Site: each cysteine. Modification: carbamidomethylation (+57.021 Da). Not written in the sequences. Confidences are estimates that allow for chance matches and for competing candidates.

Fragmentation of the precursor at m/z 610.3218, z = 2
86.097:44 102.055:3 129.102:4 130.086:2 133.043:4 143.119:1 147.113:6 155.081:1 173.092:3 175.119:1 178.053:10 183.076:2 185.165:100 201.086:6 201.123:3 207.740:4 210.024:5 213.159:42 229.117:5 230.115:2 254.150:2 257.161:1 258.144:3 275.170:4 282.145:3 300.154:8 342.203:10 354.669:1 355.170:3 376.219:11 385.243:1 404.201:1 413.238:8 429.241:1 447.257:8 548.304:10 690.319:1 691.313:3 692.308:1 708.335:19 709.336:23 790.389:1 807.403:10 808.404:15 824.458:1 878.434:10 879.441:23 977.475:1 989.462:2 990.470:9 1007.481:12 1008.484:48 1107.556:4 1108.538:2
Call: LVEAVCTATQK - 99%
Molecular formula: C51H90N14O18S; Monoisotopic mass: 1218.6278 Da; Share of listed intensity explained: 69%; Backbone bonds with an ion: 9 of 10; From protein: Secreted protein (RAM_03835, A0A9R0NRF1); Position in protein: 121-131; Species: Amycolatopsis mediterranei; Residues the ladder does not order: L1-V2
Assigned peaks: a2 = 185.17 | L/I immonium = 86.10 | b2 = 213.16 | y6 = 708.34 | y9 = 1007.48 | y3 = 376.22 | y5 = 548.30 | y8 = 878.43 | y7 = 807.40 | b3 = 342.20 | b4 = 413.24 | internal VEA = 300.15 | y4 = 447.26 | internal EA = 201.09 | y1 = 147.11 | internal VE = 229.12 | y2 = 275.17 | y1-H2O = 129.10 | C(cam) immonium = 133.04 | internal VE-CO = 201.12 | y6-NH3 = 691.31 | internal VEA-H2O = 282.15 | E immonium = 102.06 | internal TA = 173.09 | y2-NH3 = 258.14 | internal TQ = 230.12 | y9-H2O = 989.46 | internal EA-H2O = 183.08 | y1-NH3 = 130.09 | y7^2+ = 404.20 | y6-H2O = 690.32 | internal TA-H2O = 155.08 | y2-H2O = 257.16 | a4 = 385.24 | y6^2+ = 354.67 | y4-H2O = 429.24

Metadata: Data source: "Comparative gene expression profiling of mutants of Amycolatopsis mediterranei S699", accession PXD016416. The sample was sourced from Amycolatopsis mediterranei S699. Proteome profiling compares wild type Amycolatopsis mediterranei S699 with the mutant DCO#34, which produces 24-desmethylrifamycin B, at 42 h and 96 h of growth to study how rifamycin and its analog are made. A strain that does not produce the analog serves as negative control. Recorded for this sample: material: cells. Digest: trypsin. Acquisition instrument: Q Exactive.